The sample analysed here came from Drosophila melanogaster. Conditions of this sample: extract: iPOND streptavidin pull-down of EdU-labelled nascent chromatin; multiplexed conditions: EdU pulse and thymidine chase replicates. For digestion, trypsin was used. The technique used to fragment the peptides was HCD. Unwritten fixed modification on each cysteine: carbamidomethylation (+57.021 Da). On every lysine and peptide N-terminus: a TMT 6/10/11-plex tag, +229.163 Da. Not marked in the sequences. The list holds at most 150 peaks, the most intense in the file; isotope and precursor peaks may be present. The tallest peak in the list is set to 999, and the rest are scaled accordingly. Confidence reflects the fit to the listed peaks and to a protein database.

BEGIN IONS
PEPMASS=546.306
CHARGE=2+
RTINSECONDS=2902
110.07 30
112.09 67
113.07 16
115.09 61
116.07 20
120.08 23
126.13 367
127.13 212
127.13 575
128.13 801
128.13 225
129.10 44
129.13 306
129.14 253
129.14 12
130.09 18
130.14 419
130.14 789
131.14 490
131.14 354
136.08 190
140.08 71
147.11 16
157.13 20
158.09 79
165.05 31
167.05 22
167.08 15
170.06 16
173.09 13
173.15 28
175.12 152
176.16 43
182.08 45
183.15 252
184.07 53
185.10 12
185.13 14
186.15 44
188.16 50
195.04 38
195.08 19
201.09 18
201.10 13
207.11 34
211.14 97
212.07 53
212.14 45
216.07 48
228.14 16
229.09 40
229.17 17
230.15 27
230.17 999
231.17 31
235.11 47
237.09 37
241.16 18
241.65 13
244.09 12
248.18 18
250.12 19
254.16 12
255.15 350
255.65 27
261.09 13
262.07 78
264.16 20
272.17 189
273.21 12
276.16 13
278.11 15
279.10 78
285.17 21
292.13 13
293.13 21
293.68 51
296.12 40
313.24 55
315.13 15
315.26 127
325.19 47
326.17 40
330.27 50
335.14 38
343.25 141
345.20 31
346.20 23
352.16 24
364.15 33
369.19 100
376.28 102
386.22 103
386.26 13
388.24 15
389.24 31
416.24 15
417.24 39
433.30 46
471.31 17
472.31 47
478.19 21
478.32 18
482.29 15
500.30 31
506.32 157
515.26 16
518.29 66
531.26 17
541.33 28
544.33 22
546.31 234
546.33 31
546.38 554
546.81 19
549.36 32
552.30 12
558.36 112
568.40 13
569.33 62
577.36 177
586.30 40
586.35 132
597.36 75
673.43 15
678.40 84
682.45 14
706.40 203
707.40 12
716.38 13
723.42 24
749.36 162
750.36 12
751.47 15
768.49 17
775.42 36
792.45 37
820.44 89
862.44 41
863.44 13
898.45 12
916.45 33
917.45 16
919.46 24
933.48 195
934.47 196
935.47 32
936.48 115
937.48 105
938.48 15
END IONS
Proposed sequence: IYAENPR
P(correct): 99%
Close rivals: n/a
Modified residues: only the fixed ones
Theoretical neutral mass: 1090.5974 Da
Protein's organism: Drosophila melanogaster
Neutral mass: 1090.597 Da
Order not fixed by the main ion series: none
Assignments: 230.17 tag ion; 128.13 reporter ion; 130.14 reporter ion; 127.13 reporter ion; 131.14 reporter ion; 130.14 reporter ion; 126.13 reporter ion; 131.14 reporter ion; 255.15 y2-NH3; 129.13 reporter ion; 129.14 reporter ion; 546.31 prec^2+; 128.13 reporter ion; 127.13 reporter ion; 706.40 b4; 136.08 imm(Y); 272.17 y2; 577.36 b3; 749.36 y6; 506.32 b2; 175.12 y1; 343.25 b1; 315.26 a1; 386.22 y3; 369.19 y3-NH3; 820.44 b5; 678.40 a4; 158.09 y1-NH3; 112.09 imm(R-NH3); 586.30 y5; 792.45 a5; 364.15 int. YAE; 549.36 a3; 231.17 tag ion 13C; 478.19 int. YAEN; 546.81 prec^2+ 13C; 478.32 a2; 515.26 y4; 315.13 int. AEN; 707.40 b4 13C; 750.36 y6 13C; 129.14 reporter ion; 254.16 y2-H2O